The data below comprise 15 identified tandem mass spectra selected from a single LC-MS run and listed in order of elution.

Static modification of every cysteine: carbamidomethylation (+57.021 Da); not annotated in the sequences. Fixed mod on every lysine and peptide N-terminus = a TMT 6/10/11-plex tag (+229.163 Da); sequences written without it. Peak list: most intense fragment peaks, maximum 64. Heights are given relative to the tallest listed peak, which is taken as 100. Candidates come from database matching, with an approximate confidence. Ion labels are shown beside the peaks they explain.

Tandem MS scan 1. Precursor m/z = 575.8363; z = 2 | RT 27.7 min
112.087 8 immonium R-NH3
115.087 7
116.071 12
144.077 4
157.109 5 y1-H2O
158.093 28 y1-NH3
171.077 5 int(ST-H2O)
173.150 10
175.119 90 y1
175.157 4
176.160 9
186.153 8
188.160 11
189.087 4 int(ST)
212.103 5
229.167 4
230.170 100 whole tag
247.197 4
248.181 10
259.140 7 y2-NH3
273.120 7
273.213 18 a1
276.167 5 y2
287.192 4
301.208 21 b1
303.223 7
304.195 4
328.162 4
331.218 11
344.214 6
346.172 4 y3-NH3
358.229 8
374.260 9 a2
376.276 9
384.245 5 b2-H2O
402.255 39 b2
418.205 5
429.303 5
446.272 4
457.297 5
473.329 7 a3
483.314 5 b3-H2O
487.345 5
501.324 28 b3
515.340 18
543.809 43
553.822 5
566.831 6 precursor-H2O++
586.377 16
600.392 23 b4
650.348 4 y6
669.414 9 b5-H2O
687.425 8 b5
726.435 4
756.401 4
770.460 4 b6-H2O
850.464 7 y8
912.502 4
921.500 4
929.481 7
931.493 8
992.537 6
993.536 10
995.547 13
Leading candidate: ATVVSTSTR [0.99]
Modifications: only the fixed ones; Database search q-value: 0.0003

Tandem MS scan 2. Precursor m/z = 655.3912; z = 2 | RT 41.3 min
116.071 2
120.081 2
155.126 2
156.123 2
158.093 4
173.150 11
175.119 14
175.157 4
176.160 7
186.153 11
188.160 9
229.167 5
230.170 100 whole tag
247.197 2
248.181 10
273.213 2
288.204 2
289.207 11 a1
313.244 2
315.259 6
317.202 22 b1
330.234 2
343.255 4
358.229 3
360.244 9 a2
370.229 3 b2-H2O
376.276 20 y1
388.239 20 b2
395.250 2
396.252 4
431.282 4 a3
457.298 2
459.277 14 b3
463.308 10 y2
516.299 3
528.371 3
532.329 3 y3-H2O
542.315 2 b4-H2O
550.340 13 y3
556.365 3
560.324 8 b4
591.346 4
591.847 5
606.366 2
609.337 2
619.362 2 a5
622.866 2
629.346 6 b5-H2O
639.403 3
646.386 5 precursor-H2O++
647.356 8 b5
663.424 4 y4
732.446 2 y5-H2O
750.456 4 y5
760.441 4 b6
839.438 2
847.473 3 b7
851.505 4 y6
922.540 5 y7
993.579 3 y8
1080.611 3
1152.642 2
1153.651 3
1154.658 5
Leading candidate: SAATSLSSK [0.99]
Modifications: only the fixed ones; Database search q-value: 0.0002

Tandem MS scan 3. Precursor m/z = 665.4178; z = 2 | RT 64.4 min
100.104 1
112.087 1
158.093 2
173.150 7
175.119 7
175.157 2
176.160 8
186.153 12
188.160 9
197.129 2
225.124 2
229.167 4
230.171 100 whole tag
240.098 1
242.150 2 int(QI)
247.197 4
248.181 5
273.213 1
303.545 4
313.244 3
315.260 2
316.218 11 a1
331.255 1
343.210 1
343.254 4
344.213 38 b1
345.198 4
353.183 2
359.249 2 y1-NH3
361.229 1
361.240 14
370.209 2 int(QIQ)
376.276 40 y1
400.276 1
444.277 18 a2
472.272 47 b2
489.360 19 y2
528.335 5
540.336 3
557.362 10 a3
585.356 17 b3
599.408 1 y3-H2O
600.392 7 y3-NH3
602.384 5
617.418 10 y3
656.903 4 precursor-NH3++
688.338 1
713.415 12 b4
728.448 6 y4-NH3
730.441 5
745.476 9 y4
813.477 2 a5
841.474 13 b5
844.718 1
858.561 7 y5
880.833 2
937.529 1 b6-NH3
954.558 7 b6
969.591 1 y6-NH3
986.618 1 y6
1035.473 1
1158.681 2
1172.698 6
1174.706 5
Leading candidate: NQIQQLK [0.99]
Modifications: only the fixed ones; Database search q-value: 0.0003

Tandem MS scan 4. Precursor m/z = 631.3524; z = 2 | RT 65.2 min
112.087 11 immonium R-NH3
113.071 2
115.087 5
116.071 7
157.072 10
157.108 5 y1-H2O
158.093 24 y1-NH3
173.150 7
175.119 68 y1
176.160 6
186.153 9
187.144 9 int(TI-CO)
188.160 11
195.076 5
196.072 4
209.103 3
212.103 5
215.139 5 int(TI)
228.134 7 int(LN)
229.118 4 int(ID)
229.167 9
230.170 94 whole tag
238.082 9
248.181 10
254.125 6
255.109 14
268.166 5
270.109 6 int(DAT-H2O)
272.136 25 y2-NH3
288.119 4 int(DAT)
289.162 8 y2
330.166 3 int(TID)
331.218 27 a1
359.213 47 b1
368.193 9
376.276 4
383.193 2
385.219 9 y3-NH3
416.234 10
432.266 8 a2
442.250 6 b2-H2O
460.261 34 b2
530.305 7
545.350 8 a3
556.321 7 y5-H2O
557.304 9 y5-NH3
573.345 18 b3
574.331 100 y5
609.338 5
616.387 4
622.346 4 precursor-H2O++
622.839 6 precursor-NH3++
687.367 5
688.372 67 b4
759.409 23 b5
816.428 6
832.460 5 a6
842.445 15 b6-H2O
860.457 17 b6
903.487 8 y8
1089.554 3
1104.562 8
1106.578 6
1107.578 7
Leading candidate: ETIDATLNR [0.99]
Modifications: only the fixed ones; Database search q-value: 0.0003

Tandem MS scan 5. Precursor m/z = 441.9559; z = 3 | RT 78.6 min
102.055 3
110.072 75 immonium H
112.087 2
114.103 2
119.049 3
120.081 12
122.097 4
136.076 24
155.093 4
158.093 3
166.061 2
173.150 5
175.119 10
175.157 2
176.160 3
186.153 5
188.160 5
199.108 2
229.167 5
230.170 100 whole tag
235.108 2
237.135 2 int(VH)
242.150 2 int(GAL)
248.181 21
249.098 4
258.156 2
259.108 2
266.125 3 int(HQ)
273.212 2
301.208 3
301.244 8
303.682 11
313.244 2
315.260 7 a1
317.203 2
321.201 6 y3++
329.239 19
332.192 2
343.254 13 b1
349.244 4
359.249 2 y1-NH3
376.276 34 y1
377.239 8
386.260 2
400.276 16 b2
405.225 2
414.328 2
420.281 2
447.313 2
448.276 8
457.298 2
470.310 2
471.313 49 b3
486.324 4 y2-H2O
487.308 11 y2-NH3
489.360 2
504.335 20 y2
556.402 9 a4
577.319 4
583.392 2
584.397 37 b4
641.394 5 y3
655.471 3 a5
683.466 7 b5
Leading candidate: IGALVHQK [0.99]
Modifications: only the fixed ones; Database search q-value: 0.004

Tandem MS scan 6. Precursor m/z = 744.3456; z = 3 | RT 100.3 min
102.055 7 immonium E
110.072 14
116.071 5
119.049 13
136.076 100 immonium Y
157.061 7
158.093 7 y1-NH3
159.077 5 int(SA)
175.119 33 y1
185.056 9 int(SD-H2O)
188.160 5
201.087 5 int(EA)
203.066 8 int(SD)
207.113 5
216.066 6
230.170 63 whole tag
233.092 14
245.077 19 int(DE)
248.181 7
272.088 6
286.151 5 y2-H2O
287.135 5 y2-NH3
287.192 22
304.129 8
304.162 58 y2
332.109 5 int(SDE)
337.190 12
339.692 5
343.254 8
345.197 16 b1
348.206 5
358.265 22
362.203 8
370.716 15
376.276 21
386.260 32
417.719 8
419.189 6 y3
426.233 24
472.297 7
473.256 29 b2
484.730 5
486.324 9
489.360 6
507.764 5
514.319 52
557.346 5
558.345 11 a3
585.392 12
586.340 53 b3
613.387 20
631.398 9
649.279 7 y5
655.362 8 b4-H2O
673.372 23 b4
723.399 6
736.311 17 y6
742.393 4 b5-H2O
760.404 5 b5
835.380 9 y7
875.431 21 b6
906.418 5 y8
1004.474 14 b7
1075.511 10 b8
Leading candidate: DQLSSDEAYSAVSTEDER [0.99]
Modifications: only the fixed ones; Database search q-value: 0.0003; Taxon: Emiliania huxleyi

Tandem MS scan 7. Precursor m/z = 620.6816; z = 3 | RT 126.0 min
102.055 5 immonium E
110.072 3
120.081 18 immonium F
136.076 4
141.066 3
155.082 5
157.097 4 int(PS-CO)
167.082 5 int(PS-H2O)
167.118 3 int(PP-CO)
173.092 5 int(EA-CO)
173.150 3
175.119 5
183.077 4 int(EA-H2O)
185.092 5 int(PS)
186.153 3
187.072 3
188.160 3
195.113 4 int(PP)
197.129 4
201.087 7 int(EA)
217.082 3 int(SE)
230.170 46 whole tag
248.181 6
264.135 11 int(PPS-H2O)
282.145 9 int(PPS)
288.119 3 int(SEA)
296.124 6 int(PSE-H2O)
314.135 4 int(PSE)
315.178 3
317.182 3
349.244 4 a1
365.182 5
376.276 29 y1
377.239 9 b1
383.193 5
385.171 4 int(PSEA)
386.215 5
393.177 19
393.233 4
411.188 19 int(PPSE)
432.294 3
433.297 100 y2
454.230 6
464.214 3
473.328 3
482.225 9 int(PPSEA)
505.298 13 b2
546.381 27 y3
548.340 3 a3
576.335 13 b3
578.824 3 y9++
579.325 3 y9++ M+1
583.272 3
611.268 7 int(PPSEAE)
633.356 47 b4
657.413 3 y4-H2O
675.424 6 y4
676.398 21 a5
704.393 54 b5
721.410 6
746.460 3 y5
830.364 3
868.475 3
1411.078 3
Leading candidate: FQAGAPPSEAELGK [0.99]
Modifications: only the fixed ones; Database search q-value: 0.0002

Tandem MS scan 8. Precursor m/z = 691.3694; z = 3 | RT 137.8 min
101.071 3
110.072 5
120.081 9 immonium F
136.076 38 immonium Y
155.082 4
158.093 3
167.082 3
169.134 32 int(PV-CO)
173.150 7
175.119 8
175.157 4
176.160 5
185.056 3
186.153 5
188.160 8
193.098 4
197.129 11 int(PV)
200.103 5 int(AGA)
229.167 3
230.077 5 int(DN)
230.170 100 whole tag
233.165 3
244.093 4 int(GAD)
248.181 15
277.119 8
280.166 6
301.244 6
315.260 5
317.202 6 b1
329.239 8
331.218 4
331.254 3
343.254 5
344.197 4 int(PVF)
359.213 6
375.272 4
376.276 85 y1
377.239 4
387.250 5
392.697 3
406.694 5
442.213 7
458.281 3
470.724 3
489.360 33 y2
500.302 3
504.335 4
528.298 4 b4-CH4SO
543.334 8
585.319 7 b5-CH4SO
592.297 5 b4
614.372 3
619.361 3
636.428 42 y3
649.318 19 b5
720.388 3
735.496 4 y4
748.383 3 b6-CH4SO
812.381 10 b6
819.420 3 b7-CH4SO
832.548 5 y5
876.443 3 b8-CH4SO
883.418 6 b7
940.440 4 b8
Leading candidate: SM(ox)GAGYAGADNPVFIK [0.99]
Modifications: oxidation on M2; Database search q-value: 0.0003

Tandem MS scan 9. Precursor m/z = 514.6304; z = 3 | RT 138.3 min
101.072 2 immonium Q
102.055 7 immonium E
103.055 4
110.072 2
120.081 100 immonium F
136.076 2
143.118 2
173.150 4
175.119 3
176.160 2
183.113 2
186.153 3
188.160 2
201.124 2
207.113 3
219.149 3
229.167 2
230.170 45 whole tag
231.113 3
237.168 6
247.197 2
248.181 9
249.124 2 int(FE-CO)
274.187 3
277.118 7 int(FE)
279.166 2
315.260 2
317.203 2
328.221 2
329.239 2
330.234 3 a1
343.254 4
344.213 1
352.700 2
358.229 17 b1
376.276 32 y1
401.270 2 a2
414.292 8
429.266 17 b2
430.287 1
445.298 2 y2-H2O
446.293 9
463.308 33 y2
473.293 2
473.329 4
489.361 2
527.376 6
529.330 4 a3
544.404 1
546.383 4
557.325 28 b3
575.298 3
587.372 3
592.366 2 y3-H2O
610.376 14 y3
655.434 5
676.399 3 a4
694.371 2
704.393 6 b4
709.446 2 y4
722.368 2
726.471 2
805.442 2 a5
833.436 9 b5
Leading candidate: QAQFEVFSK [0.99]
Modifications: only the fixed ones; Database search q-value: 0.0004

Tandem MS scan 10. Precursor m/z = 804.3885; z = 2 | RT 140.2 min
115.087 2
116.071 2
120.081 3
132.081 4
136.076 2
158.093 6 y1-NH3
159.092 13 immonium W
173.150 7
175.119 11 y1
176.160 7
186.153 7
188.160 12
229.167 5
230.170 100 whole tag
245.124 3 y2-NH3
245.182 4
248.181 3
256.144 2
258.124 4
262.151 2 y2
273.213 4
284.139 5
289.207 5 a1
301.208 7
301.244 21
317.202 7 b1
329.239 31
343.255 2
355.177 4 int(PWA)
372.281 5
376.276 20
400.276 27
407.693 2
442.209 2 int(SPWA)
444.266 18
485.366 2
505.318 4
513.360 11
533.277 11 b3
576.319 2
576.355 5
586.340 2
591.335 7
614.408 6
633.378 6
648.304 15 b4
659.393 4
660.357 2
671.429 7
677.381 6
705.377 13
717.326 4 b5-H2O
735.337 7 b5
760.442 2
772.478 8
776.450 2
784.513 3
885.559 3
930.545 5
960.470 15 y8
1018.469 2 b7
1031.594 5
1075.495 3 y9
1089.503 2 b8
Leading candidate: STDDSPWAWASR [0.99]
Modifications: only the fixed ones; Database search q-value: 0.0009; Taxon: Emiliania huxleyi

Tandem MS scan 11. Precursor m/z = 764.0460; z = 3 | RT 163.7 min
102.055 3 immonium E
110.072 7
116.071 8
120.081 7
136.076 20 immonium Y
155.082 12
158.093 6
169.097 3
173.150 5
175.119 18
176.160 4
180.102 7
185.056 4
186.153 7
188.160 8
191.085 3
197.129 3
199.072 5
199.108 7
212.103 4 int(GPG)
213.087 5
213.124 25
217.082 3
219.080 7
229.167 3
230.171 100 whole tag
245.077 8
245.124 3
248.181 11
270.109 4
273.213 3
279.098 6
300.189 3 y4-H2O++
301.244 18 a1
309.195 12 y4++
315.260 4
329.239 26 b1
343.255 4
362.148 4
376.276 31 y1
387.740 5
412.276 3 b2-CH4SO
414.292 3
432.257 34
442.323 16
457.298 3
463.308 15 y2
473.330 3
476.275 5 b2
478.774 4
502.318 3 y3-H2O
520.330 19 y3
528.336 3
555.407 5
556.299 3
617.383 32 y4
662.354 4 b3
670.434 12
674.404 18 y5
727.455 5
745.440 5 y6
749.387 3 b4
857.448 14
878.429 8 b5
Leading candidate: VM(ox)WSEYDELM(ox)AGPGSK [0.99]
Modifications: oxidation on M2 and oxidation on M10; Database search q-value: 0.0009

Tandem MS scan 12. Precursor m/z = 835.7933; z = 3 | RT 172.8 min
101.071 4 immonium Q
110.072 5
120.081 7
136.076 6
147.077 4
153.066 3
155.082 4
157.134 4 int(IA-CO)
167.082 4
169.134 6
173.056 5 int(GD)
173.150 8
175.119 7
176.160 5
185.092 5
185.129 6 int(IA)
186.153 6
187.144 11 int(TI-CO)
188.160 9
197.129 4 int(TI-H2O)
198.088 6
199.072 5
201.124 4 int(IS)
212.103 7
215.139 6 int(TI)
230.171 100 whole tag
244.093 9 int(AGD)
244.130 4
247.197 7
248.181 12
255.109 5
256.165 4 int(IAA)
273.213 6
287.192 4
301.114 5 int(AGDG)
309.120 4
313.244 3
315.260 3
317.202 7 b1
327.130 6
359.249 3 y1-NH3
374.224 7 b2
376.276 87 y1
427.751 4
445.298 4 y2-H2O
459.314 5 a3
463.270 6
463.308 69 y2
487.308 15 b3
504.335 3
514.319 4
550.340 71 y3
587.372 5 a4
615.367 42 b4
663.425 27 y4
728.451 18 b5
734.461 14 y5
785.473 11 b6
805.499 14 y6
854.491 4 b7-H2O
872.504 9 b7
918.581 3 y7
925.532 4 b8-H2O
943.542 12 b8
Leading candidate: SGLQLGSAGDGADGATIAAISSK [0.99]
Modifications: only the fixed ones; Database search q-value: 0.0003; Taxon: Emiliania huxleyi

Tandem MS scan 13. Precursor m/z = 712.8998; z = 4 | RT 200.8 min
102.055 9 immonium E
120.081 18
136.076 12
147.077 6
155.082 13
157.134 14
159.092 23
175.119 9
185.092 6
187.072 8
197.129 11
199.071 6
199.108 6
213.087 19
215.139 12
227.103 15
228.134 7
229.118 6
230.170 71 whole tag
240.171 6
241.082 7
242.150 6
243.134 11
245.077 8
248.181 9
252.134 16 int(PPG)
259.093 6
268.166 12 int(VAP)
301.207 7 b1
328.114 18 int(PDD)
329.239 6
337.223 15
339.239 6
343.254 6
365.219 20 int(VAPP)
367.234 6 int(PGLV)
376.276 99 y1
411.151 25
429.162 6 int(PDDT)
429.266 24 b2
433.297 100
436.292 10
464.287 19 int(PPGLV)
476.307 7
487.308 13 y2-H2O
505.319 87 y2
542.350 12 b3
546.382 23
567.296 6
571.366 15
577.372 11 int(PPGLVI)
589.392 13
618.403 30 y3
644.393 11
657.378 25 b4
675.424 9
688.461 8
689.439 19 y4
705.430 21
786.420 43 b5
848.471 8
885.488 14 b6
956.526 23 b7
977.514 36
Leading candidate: AQLDEVAPPGLVIQPDDTAAIEK [0.99]
Modifications: only the fixed ones; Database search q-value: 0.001; Taxon: Emiliania huxleyi

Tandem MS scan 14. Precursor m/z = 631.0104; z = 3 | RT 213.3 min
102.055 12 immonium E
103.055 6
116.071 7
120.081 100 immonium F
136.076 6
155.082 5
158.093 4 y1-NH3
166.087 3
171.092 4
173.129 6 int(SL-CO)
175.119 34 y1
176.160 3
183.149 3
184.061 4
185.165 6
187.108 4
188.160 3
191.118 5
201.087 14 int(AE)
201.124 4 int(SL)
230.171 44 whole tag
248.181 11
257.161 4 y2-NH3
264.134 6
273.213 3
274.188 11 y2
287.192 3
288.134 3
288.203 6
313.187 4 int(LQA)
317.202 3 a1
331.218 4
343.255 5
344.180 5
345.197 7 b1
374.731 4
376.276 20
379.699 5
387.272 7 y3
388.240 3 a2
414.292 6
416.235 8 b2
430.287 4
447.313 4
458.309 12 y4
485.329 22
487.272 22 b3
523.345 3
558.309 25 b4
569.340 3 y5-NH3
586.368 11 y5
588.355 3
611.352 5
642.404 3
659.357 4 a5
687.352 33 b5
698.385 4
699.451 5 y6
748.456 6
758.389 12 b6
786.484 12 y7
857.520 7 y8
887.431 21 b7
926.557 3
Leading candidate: DAAAEAEFASLQALVR [0.99]
Modifications: only the fixed ones; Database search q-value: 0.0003

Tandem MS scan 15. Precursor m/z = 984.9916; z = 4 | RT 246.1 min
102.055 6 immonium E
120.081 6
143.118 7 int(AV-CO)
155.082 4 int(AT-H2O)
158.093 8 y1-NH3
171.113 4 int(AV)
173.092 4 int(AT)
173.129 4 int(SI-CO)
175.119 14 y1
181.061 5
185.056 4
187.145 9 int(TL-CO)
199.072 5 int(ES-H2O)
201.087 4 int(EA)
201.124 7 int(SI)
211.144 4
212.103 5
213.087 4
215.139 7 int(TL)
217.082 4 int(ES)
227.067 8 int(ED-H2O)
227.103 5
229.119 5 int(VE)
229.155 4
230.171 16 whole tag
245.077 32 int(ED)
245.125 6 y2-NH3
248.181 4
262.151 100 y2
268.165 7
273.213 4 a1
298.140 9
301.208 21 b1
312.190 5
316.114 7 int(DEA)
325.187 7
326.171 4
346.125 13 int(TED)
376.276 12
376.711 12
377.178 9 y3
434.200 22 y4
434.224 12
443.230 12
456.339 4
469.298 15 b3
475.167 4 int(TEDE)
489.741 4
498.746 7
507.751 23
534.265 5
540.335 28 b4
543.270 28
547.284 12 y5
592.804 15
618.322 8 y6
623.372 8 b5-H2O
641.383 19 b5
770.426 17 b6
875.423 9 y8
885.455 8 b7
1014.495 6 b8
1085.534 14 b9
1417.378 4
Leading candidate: APAATEDEAVESIATLCGTEM(ox)AVTLATLEQAIGDSR [0.90]
Modifications: oxidation on M21; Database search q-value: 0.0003

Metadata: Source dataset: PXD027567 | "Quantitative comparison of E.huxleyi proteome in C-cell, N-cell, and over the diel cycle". The sample is from Emiliania huxleyi. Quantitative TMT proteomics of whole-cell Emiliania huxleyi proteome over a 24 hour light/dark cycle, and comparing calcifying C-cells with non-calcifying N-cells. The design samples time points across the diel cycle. The proteins had been digested by trypsin. The peptide ions were fragmented by HCD; the mass spectrometer was Q Exactive HF.